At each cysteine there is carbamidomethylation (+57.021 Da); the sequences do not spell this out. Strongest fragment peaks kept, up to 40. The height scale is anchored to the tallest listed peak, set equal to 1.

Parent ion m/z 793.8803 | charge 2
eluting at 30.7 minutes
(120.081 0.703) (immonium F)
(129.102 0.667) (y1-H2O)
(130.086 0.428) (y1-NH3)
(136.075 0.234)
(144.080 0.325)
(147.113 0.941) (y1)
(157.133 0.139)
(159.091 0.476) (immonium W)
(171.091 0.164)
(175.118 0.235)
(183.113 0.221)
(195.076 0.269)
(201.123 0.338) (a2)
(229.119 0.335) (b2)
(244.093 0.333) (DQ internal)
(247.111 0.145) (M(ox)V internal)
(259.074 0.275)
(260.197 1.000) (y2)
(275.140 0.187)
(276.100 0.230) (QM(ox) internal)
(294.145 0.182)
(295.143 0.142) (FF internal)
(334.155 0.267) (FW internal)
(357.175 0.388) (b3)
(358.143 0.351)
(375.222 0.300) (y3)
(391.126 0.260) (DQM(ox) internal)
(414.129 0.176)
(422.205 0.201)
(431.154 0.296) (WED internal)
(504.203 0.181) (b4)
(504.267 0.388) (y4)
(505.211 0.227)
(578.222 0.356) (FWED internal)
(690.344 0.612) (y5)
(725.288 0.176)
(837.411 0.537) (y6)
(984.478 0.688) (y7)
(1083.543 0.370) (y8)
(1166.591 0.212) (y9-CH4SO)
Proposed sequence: LDQM(ox)VFFWEDIK (99%)
PTMs: oxidation on M4
Intensity explained: 76%
Bonds covered: 10 of 11
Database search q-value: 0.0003
Species: Homo sapiens
Order not shown by the fragments: L1-D2

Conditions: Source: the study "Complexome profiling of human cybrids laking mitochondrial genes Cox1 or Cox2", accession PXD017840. The sample material stems from Homo sapiens. The sample: run type: fraction series; strain: 143B osteosarcoma-derived cybrid; genotype: lacking mitochondrial MT-CO2 (Cox2); extract: blue-native gel slice, in-gel tryptic digest; fraction: 37. For digestion, trypsin was used. Instrument: Q Exactive, HCD.